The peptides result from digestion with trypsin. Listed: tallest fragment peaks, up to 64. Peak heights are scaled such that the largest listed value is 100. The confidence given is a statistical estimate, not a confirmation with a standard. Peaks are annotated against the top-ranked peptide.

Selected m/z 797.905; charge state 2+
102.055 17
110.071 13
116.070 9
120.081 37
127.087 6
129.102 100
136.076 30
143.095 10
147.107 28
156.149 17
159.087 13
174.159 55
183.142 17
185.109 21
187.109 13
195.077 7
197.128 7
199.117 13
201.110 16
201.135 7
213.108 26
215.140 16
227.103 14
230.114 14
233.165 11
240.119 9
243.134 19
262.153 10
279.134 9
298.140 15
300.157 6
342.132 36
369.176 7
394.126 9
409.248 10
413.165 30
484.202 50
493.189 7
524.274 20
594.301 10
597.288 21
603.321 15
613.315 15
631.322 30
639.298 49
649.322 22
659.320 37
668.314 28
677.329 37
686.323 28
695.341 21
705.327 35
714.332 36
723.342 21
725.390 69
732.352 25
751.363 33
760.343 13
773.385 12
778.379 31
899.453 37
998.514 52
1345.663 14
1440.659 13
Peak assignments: 102.055: imm. E | 120.081: imm. F | 129.102: y1-H2O | 136.076: imm. Y | 195.077: b2-H2O | 298.140: int PEA | 342.132: b3 | 369.176: int PEAA | 394.126: int N[+0.9840]DY | 409.248: y3 | 413.165: b4 | 484.202: b5 | 493.189: int N[+0.9840]DYV | 524.274: y4 | 597.288: b6 | 639.298: y5 | 899.453: y7 | 998.514: y8
Candidate: DPEAAIVFIN[+0.9840]DYVK
Posterior probability: 99%
PTMs: deamidation on N10
Chemical formula: C74H111N15O24
Calculated mass: 1593.7926 Da
Cleavages seen: 8 of 13
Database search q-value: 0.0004
Neutral mass: 1593.795 Da
Residues whose order the peaks leave open: D1-E3, F8-I9, Y12-K14